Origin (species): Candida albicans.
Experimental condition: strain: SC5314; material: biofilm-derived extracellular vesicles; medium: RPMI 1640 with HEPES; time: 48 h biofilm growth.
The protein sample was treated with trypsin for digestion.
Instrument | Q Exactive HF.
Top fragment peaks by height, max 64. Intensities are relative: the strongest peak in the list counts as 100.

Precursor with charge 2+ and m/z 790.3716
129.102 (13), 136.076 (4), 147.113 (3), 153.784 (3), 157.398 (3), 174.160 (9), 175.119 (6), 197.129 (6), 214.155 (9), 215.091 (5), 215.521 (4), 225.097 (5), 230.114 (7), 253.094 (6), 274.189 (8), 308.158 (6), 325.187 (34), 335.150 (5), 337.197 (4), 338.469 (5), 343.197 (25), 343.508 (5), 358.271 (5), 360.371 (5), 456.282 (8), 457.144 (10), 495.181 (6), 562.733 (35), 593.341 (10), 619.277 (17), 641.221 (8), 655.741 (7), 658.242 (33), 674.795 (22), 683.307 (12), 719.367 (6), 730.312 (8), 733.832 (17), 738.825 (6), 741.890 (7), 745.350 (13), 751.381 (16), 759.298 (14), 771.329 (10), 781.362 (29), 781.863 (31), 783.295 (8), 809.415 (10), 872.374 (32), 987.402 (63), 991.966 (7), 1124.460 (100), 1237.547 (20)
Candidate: LTQIHDTIYC[Carbamidomethyl]C[Carbamidomethyl]R
Probability: 99%
Modifications: carbamidomethylation on C10 and carbamidomethylation on C11; Formula: C66H106N20O21S2; Error: +0.2 ppm; Backbone bonds with an ion: 11 of 11; From protein: Proteasome subunit beta (PRE3, A0A1D8PK85); Location: 53-64; Protein's organism: Candida albicans; Order taken from the database: none
Marked peaks: 136.076 [immonium Y] | 175.119 [y1] | 197.129 [b2-H2O] | 225.097 [internal-HD-CO] | 230.114 [internal-TQ] | 253.094 [internal-HD] | 325.187 [b3-H2O] | 335.150 [y2] | 343.197 [b3] | 456.282 [b4] | 495.181 [y3] | 562.733 [y8^2+] | 593.341 [b5] | 619.277 [y9^2+] | 641.221 [y4-NH3] | 658.242 [y4] | 674.795 [y10-NH3^2+] | 683.307 [y10^2+] | 733.832 [y11^2+] | 771.329 [y5] | 781.362 [precursor-H2O^2+] | 781.863 [precursor-NH3^2+] | 809.415 [b7] | 872.374 [y6] | 987.402 [y7] | 1124.460 [y8] | 1237.547 [y9]